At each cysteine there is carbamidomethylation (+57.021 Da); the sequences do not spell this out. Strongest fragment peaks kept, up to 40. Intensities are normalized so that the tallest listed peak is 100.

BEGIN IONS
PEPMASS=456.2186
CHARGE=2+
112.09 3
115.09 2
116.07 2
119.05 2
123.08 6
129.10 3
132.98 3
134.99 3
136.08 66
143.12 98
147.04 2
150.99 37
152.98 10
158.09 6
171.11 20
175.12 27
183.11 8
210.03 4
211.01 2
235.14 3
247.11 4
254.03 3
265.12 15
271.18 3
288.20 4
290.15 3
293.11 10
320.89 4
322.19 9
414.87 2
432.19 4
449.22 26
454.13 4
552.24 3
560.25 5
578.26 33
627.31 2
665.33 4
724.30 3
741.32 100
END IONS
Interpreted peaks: nothing assigned
Proposed sequence: no confident match

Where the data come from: The sample originates from Synechococcus elongatus PCC 7942 = FACHB-805. Sample details: strain: PCC 7942; material: cells; genotype: sucrose export strain (CscB-SPS); extract: streptavidin-enriched biotinylated proteins; comparison: ManS-APEX2 bait versus parent strain without fusion. Proteins were cut into peptides with trypsin. MS used: Q Exactive. Note that fragments of known charge are reported as if singly charged.